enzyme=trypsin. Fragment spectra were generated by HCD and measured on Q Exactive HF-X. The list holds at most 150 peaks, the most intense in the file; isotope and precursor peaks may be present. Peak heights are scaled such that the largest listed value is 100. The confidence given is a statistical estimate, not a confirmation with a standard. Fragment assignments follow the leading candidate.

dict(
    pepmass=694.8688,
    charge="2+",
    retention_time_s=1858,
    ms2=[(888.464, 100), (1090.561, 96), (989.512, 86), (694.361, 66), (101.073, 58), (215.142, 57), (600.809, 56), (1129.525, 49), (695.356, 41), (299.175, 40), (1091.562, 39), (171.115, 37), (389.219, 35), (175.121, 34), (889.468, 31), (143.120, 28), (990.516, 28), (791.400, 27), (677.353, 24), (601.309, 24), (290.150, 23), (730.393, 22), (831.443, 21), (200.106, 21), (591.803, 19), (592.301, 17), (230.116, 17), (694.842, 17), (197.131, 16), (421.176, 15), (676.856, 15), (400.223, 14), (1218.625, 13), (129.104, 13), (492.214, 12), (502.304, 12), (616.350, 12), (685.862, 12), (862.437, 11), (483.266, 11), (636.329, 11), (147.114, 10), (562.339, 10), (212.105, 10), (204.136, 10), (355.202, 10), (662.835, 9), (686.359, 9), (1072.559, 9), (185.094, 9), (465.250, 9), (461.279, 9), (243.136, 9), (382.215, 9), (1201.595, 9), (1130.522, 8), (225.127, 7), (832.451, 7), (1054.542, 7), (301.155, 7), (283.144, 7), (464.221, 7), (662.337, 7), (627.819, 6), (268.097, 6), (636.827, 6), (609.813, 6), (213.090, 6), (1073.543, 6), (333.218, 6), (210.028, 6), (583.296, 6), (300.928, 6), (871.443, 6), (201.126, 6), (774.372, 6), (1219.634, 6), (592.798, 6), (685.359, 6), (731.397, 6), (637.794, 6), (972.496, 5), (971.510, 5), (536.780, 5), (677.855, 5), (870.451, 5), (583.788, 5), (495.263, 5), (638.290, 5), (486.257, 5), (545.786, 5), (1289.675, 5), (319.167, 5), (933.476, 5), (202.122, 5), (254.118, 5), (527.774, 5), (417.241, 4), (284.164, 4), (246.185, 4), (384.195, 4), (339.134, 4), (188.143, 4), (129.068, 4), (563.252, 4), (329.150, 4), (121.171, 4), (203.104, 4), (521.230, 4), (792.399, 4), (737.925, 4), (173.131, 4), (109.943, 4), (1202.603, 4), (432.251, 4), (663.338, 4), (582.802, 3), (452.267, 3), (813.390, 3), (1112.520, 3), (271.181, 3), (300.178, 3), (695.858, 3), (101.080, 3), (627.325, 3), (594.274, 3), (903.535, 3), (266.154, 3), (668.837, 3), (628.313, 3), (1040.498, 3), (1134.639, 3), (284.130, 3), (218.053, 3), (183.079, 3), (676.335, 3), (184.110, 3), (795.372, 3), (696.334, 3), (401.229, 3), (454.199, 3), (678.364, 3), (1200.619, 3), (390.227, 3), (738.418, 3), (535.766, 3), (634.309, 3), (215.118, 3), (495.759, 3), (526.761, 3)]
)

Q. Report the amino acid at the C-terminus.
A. R, that is, arginine.

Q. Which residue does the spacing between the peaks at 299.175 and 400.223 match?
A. The spacing of 101.048 matches threonine (T), whose residue mass is 101.048.

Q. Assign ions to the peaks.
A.
imm(Q)	101.07
a2	143.12
b2	171.12
y1	175.12
int. TT-H2O	185.09
int. AQ	200.11
int. QT-CO	202.12
int. TT	203.10
int. QT-H2O	212.11
int. QT	230.12
a3	271.18
int. AQT-H2O	283.14
y2	290.15
b3	299.18
b3 isotope	300.18
int. AQT	301.16
b4-H2O	382.22
y3	389.22
b4	400.22
b4 isotope	401.23
b5-H2O	483.27
y9-H2O++	486.26
y9++	495.26
y4	502.30
y10-H2O++	536.78
y10++	545.79
y11-H2O++	600.81
y11-H2O++ isotope	601.31
y11++	609.81
y5	616.35
y12-H2O++	636.33
y12-H2O++ isotope	636.83
precursor-H2O++	685.86
precursor-H2O++ isotope	686.36
y6	730.39
y6 isotope	731.40
y7	831.44
y7 isotope	832.45
y8-H2O	870.45
y8-NH3	871.44
y8	888.46
y8 isotope	889.47
y9-H2O	971.51
y9	989.51
y9 isotope	990.52
y10-H2O	1072.56
y10-NH3	1073.54
y10	1090.56
y10 isotope	1091.56
y11-H2O	1200.62
y11-NH3	1201.60
y11-NH3 isotope	1202.60
y11	1218.63
y11 isotope	1219.63

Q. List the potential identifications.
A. VAQTTGTNNIVDR
Confidence: 99%
Next best: n/a

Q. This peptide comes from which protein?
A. Deoxynucleoside kinase (KII88_08805, A0AB35G183, Leuconostoc gelidum), residues 66 to 78.

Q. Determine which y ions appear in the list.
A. y1, y2, y3, y4, y5, y6, y7, y8, y9, y10 and y11.

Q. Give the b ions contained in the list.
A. b2, b3 and b4.

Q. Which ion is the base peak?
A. The m/z 888.464 peak is y8, meaning the last 8 residues (GTNNIVDR), charge 1+.